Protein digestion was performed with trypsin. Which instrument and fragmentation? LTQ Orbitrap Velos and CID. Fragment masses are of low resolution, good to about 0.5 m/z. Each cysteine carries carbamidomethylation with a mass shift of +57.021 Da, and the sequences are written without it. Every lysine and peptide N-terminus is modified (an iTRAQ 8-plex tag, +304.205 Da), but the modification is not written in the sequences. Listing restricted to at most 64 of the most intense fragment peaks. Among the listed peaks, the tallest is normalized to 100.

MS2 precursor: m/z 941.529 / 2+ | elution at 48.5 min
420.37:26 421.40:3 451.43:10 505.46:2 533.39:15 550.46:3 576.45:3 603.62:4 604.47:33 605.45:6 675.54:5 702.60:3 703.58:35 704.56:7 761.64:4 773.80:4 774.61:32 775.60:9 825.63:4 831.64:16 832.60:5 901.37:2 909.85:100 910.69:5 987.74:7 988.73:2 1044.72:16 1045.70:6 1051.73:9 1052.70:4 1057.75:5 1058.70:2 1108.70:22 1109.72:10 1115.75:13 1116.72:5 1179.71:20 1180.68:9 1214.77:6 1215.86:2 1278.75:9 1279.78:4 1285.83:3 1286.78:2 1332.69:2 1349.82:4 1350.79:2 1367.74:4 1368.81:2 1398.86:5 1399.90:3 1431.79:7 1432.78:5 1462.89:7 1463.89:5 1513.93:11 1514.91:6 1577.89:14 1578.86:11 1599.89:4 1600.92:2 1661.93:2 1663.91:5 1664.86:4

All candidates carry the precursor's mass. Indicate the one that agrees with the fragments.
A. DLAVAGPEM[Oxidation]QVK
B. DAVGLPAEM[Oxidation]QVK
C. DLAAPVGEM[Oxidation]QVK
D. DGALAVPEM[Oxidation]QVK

A
Looking at matched b and y ions, we get 19 for A, 8 for B, 13 for C and 11 for D.

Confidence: confident
Annotated peaks:
420.37,b1
421.40,b1 iso1
451.43,y1
505.46,a2
533.39,b2
550.46,y2
576.45,a3
604.47,b3
605.45,b3 iso1
703.58,b4
704.56,b4 iso1
774.61,b5
775.60,b5 iso1
825.63,y4
831.64,b6
832.60,b6 iso1
1051.73,y6
1052.70,y6 iso1
1057.75,b8
1058.70,b8 iso1
1108.70,y7
1109.72,y7 iso1
1179.71,y8
1180.68,y8 iso1
1278.75,y9
1279.78,y9 iso1
1332.69,b10
1349.82,y10
1350.79,y10 iso1
1431.79,b11
1432.78,b11 iso1
1462.89,y11
1463.89,y11 iso1